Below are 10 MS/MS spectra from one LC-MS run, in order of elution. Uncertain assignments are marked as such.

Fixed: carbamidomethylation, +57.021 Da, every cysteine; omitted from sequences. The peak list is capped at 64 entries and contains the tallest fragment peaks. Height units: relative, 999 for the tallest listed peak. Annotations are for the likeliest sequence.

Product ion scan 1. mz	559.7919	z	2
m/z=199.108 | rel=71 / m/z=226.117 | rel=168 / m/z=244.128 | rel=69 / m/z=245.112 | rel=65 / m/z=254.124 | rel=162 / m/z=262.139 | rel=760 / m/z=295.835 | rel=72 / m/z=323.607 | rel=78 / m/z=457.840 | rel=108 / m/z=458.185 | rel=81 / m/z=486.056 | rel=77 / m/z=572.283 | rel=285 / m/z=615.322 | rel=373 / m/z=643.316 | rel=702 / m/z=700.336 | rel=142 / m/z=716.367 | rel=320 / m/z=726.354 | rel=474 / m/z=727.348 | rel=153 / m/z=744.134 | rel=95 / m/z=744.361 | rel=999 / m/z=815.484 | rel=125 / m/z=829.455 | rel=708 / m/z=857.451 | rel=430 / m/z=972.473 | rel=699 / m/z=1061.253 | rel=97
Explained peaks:
mz,ion
262.139,y2
572.283,b5
643.316,b6
744.361,b7
857.451,b8
972.473,b9
244.128,y2-H2O
245.112,y2-NH3
254.124,b2-NH3
726.354,b7-H2O
727.348,b7-NH3
615.322,a6
716.367,a7
829.455,a8
Best candidate: NRETAATLDK
How sure: 99%
Modifications: none

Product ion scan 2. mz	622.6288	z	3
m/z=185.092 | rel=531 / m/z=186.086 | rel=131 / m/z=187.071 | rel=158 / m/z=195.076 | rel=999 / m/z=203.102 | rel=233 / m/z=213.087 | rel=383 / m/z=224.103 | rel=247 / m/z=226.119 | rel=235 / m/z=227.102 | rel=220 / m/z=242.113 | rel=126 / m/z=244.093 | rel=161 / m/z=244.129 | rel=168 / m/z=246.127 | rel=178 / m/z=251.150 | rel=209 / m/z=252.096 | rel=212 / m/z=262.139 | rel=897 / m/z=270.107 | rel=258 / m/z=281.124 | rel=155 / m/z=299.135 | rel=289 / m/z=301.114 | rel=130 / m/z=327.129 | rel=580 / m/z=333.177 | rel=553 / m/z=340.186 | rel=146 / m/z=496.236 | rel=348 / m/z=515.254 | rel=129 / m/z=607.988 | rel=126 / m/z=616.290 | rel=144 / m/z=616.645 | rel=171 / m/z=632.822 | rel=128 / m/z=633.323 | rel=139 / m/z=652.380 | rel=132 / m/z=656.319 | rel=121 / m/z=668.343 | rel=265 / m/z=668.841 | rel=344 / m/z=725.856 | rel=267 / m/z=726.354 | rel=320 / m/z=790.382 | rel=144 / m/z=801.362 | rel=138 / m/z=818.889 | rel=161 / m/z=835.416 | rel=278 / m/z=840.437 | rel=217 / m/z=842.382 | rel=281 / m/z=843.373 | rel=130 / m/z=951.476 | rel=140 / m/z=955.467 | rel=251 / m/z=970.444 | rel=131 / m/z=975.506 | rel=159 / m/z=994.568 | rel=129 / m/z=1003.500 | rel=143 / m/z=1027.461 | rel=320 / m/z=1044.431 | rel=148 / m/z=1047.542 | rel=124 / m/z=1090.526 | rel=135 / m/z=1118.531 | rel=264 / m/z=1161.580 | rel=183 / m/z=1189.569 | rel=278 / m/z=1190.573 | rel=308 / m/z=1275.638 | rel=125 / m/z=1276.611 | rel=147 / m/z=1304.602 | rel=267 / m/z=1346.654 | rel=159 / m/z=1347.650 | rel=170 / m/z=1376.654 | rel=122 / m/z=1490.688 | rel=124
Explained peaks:
mz,ion
262.139,y2
333.177,y3
496.236,y4
835.416,y7
632.822,y10^2
668.343,y11^2
725.856,y12^2
244.129,y2-H2O
213.087,b2-H2O
270.107,b3-H2O
327.129,b4-H2O
203.102,a2
186.086,GGA internal
244.093,GAD internal
301.114,GGAD internal
340.186,PEI internal
633.323,y10^2+i
668.841,y11^2+i
726.354,y12^2+i
Best candidate: ETGGADACLRPEIYADK
How sure: 90%
Modifications: only the fixed ones

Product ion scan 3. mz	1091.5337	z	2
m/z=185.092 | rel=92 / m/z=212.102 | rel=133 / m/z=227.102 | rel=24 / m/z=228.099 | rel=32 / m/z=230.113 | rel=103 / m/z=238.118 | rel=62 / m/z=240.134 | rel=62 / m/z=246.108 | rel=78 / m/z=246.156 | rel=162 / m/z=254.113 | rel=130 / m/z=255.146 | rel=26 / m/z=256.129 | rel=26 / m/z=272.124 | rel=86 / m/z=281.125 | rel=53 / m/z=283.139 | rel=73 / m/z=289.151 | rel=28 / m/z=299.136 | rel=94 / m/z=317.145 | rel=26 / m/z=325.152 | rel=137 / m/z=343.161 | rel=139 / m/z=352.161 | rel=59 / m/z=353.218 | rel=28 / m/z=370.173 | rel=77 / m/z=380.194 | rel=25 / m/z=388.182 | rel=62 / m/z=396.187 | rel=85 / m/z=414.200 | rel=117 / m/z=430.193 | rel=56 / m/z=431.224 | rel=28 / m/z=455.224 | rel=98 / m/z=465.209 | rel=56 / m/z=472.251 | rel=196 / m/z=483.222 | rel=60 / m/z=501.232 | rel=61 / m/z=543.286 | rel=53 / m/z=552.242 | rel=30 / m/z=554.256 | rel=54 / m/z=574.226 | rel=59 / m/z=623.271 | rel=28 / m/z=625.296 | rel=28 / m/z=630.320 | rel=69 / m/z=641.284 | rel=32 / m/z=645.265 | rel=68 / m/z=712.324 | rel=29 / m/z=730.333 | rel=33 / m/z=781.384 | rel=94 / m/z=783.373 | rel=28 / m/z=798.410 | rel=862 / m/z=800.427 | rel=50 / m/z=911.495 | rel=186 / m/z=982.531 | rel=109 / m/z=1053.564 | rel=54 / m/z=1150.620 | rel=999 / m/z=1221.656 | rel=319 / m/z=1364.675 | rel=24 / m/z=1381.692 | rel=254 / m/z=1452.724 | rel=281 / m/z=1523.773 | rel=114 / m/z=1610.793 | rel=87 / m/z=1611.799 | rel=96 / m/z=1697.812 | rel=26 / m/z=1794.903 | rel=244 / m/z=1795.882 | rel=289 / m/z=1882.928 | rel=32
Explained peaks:
mz,ion
246.156,y2
472.251,y4
543.286,y5
630.320,y6
798.410,y8
911.495,y9
982.531,y10
1053.564,y11
1150.620,y12
1221.656,y13
1381.692,y14
1452.724,y15
1523.773,y16
1610.793,y17
1697.812,y18
230.113,b3
388.182,b5
730.333,b9
455.224,y4-NH3
781.384,y8-NH3
212.102,b3-H2O
283.139,b4-H2O
370.173,b5-H2O
554.256,b7-H2O
641.284,b8-H2O
712.324,b9-H2O
185.092,SP internal
227.102,PE internal
228.099,SAS-H2O internal
238.118,ASP-H2O internal
240.134,APA internal
246.108,SAS internal
254.113,SPS-H2O internal
256.129,ASP internal
272.124,SPS internal
317.145,ASAS internal
343.161,SASP internal
353.218,PAAL internal
414.200,PSSAA internal
574.226,PSSAAC internal
1611.799,y17+i
Best candidate: AASASPSSAACAPAALPASAPEAR
How sure: 99%
Modifications: only the fixed ones

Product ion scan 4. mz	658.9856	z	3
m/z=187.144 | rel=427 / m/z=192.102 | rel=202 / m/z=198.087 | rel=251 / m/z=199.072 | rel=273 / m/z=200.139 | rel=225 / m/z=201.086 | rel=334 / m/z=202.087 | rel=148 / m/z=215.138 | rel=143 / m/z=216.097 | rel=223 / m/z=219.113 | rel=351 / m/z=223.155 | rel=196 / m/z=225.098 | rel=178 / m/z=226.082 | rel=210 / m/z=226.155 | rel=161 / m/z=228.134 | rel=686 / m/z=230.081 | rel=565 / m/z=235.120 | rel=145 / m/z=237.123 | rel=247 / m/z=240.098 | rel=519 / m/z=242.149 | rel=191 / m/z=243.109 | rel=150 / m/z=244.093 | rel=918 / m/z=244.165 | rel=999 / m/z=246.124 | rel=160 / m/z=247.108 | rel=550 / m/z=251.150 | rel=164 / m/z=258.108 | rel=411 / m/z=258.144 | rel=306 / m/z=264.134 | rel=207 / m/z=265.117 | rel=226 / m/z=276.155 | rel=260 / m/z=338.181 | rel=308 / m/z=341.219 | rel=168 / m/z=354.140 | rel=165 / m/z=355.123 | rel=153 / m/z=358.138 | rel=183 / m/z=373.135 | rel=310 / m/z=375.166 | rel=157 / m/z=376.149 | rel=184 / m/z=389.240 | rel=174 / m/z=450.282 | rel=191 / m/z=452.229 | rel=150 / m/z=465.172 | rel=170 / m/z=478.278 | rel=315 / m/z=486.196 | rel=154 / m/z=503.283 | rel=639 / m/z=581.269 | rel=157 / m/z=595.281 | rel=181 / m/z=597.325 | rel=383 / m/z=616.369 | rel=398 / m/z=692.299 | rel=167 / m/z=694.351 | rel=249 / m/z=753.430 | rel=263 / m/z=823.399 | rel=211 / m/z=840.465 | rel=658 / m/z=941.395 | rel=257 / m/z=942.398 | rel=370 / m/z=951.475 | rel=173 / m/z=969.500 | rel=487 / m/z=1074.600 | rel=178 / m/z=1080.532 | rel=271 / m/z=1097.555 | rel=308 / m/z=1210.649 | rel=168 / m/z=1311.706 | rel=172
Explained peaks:
mz,ion
276.155,y2
389.240,y3
503.283,y4
616.369,y5
753.430,y6
840.465,y7
969.500,y8
1097.555,y9
1210.649,y10
1311.706,y11
244.093,b3
373.135,b4
258.144,y2-H2O
951.475,y8-H2O
1080.532,y9-NH3
226.082,b3-H2O
355.123,b4-H2O
216.097,a3
240.098,GAE-H2O internal
258.108,GAE internal
338.181,SHI internal
341.219,INL internal
354.140,ESH internal
452.229,SHIN internal
478.278,HINL internal
Best candidate: DGAEQYTLQESHINLEK
How sure: 99%
Modifications: none

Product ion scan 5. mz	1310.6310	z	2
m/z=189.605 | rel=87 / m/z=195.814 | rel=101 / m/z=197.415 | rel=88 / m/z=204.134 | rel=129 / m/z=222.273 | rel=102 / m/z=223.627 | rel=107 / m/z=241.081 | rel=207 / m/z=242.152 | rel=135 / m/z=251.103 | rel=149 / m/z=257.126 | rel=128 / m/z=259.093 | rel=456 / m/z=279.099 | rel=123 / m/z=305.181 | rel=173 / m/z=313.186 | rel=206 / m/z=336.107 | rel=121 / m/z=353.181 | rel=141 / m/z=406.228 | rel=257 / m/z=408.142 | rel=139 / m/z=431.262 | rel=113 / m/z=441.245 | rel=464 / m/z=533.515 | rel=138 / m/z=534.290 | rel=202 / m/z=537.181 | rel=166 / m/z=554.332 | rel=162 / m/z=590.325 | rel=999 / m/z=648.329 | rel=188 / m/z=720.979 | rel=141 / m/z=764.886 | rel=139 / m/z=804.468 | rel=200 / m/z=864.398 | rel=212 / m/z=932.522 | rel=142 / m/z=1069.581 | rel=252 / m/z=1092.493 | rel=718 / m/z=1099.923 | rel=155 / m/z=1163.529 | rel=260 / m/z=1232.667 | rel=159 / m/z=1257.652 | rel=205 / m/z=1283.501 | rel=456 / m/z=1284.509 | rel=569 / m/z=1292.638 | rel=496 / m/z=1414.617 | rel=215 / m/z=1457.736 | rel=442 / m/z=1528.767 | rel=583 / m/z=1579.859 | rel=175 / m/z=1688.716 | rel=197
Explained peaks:
mz,ion
204.134,y2
305.181,y3
406.228,y4
534.290,y6
648.329,y7
864.398,y9
1092.493,y11
1163.529,y12
1688.716,y17
313.186,b3
441.245,b4
554.332,b5
804.468,b7
932.522,b8
1069.581,b9
1257.652,b11
1457.736,b13
1528.767,b14
764.886,b14^2
242.152,LQ internal
257.126,QQ internal
Best candidate: ALQQLLHQHGMAEAPMSENGATTGK
How sure: 99%
Modifications: none

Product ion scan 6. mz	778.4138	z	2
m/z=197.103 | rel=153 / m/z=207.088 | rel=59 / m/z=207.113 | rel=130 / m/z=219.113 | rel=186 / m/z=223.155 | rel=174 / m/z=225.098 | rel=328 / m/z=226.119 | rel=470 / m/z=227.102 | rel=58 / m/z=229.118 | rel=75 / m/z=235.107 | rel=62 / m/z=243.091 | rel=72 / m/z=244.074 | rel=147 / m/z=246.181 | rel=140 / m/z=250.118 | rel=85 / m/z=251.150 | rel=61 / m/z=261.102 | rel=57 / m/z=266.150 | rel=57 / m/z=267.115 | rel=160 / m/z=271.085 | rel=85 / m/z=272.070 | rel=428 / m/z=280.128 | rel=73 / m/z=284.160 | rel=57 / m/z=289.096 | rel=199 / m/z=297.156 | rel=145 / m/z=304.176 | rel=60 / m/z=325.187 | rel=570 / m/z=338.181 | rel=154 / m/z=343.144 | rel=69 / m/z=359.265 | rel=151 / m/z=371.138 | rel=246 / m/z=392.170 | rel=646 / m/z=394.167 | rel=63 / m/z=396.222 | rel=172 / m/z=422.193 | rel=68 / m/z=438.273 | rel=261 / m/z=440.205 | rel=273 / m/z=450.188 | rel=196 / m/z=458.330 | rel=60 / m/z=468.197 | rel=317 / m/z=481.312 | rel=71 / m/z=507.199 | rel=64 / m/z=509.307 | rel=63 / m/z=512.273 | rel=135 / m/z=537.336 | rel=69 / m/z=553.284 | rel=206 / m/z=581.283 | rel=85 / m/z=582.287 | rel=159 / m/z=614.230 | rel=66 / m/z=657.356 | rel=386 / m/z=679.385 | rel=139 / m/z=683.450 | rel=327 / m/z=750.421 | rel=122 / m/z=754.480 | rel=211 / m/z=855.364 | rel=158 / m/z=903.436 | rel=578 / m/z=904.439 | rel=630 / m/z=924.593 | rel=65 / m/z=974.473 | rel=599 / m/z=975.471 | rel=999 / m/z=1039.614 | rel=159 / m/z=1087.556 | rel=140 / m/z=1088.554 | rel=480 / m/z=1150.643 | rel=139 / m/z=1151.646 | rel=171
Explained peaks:
mz,ion
246.181,y2
359.265,y3
458.330,y4
683.450,y6
754.480,y7
924.593,y9
1039.614,y10
289.096,b2
1150.643,y11-H2O
271.085,b2-H2O
272.070,b2-NH3
371.138,b3-NH3
855.364,b8-H2O
261.102,a2
297.156,APQ internal
325.187,PQV internal
396.222,APQV internal
438.273,PQVI internal
537.336,PQVIV internal
1151.646,y11-H2O+i
Best candidate: QCVEDGIAPQVIVK
How sure: 99%
Modifications: only the fixed ones

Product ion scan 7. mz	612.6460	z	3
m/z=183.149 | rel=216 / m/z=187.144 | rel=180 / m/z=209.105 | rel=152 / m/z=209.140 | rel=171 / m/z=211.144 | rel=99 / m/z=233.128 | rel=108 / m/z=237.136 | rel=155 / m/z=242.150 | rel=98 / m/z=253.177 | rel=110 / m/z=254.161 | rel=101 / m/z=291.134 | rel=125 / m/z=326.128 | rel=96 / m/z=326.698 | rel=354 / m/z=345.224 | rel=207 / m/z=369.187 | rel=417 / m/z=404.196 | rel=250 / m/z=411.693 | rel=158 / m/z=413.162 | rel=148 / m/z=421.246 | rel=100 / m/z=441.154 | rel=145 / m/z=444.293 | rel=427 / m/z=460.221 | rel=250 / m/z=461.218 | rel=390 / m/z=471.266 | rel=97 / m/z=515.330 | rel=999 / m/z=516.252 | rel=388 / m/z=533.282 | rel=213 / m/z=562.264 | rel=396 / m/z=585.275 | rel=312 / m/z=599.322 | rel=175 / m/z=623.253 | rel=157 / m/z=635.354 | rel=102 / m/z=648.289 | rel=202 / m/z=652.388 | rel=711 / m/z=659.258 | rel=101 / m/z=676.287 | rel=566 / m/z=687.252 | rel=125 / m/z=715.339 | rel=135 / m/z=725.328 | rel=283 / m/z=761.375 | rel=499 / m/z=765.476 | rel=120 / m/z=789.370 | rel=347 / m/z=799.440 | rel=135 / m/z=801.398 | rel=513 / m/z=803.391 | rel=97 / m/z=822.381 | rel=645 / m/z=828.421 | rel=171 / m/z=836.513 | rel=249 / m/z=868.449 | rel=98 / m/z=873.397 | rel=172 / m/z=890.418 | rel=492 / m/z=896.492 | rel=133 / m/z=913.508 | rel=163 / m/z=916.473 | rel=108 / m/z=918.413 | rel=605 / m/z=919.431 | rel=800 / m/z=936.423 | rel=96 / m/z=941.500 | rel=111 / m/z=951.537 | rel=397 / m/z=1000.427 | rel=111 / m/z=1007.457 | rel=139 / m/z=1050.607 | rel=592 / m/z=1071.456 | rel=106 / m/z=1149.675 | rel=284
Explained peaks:
mz,ion
345.224,y3
444.293,y4
515.330,y5
652.388,y6
326.698,y6^2
765.476,y7
836.513,y8
951.537,y9
1050.607,y10
1149.675,y11
687.252,b6
1000.427,b9
1071.456,b10
936.423,b9-CH4SO
1007.457,b10-CH4SO
242.150,AVA internal
Best candidate: VMDGM[Oxidation]HVVDAIHAVAVR
How sure: 65%
Also possible: VM[Oxidation]DGMHVVDAIHAVAVR (35%)
The fragments leave the site open.

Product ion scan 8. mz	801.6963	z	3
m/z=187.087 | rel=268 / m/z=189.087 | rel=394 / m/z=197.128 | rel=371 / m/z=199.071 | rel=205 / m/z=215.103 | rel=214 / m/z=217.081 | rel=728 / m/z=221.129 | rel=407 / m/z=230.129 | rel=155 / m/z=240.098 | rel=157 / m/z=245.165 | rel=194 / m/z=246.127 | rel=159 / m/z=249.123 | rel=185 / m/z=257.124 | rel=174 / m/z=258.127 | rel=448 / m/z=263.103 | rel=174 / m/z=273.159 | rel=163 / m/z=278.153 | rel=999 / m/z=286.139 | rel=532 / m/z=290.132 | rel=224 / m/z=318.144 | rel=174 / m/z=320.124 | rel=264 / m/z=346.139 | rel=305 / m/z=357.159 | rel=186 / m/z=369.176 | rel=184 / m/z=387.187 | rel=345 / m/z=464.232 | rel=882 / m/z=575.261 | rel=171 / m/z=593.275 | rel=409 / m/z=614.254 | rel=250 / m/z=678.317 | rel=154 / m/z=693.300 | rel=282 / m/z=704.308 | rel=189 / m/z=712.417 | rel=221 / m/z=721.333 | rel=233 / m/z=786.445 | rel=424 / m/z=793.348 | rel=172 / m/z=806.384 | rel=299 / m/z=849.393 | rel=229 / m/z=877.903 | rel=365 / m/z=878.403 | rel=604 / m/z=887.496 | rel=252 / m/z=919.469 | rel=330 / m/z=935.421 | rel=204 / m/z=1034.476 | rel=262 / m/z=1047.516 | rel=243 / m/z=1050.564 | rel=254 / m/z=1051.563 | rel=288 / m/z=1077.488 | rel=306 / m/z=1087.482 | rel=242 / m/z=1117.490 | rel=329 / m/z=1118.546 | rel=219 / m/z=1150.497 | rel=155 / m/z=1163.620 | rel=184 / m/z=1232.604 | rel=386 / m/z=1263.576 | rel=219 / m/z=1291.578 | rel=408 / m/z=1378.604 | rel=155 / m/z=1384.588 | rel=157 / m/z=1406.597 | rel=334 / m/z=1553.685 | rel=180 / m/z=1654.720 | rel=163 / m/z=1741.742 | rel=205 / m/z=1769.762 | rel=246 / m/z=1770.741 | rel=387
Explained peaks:
mz,ion
278.153,y2
464.232,y3
593.275,y4
721.333,y5
849.393,y6
1077.488,y8
877.903,y14^2
935.421,y15^2
286.139,b3
387.187,b4
575.261,y4-H2O
704.308,y5-NH3
369.176,b4-H2O
320.124,FDG internal
357.159,PMQ internal
878.403,y14^2+i
Best candidate: AVDTFDGFTDRTPMQQEWMK
How sure: 99%
Modifications: none

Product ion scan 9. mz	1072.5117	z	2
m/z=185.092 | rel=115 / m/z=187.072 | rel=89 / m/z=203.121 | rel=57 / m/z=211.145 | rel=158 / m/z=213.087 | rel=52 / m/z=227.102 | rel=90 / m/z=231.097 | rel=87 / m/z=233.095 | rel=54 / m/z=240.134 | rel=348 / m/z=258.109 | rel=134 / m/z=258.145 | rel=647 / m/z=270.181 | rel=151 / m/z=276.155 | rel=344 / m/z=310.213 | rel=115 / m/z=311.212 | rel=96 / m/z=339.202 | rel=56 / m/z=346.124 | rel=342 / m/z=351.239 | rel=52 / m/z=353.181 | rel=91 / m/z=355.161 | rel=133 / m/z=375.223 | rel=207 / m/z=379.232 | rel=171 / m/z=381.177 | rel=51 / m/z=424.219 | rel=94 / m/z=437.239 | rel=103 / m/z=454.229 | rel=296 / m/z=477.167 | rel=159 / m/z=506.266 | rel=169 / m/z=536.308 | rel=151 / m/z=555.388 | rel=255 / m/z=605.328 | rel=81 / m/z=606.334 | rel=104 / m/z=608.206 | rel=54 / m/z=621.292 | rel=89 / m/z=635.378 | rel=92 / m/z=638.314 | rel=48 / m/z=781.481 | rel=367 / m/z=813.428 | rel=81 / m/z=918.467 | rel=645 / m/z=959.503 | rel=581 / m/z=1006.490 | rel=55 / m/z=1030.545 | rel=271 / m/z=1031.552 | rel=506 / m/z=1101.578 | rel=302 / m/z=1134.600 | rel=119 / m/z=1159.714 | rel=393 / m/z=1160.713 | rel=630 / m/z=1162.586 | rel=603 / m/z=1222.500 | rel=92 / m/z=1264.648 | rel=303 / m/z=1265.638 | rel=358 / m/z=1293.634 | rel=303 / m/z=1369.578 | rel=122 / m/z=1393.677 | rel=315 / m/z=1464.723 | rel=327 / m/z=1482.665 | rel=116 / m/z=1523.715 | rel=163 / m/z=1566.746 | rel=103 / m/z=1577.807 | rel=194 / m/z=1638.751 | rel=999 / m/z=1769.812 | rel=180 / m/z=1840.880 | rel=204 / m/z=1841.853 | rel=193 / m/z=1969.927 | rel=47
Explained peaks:
mz,ion
276.155,y2
375.223,y3
506.266,y4
621.292,y5
270.181,b3
918.467,b8
1031.552,b9
1162.586,b10
1293.634,b11
1523.715,b13
1638.751,b14
258.145,y2-H2O
638.314,b11-H2O^2
1134.600,a10
1265.638,a11
346.124,TED internal
477.167,MTED internal
Best candidate: GVLFTREDLMMTEDMVEK
How sure: 99%
Modifications: none

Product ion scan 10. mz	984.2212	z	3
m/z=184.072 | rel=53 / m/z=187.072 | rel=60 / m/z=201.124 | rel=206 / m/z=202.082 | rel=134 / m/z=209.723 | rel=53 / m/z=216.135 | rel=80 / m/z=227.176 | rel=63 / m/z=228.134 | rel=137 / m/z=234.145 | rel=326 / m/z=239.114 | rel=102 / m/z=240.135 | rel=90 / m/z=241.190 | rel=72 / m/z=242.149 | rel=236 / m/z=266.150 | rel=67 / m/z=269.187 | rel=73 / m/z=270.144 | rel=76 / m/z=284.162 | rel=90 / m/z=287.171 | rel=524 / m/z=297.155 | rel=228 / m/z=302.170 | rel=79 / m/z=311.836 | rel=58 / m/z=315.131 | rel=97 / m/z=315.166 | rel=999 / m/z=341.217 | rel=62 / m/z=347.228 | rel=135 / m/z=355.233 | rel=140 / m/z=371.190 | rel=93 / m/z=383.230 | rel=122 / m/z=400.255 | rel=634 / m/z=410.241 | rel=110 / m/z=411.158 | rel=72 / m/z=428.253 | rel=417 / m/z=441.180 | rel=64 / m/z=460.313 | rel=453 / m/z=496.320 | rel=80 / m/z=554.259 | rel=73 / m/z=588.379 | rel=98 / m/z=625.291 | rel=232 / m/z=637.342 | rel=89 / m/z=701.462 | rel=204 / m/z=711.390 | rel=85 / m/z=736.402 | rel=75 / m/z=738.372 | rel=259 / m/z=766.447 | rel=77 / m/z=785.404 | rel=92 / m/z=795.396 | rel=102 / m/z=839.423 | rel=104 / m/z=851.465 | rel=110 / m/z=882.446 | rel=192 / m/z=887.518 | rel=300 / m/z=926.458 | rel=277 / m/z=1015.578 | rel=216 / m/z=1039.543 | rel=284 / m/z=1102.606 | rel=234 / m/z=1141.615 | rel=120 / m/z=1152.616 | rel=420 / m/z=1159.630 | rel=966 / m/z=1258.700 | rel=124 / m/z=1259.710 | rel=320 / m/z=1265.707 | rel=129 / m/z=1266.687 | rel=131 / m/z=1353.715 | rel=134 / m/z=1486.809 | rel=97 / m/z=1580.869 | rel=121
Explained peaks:
mz,ion
234.145,y2
347.228,y3
460.313,y4
701.462,y6
887.518,y8
1015.578,y10
1102.606,y11
1159.630,y12
1258.700,y13
201.124,b2
315.166,b4
428.253,b5
216.135,y2-H2O
1141.615,y12-H2O
240.135,b3-H2O
297.155,b4-H2O
410.241,b5-H2O
287.171,a4
400.255,a5
184.072,SGG-H2O internal
187.072,GE internal
202.082,SGG internal
227.176,IL internal
228.134,GGI internal
239.114,TH internal
242.149,LQ internal
284.162,LST-H2O internal
302.170,LST internal
315.131,GAGE internal
341.217,GGIL internal
355.233,LQL internal
371.190,ELQ internal
Best candidate: LSGGILSTILTHTGDLLVGSGAGELQLLSK
How sure: 90%
Modifications: none

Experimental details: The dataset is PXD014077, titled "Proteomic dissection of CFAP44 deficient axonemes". Sample species: Leishmania mexicana MHOM/GT/2001/U1103. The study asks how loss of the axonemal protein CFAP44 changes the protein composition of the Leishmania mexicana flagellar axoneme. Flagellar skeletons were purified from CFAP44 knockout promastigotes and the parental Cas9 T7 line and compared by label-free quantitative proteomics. Experimental condition: strain: MHOM/GT/2001/U1103 Cas9 T7; material: flagellar skeletons (axonemes) of promastigotes; genotype: parental (Cas9 T7); extract: detergent- and salt-insoluble flagellar skeleton fraction. The proteins underwent trypsin digestion. How were the spectra acquired? On Q Exactive, using HCD.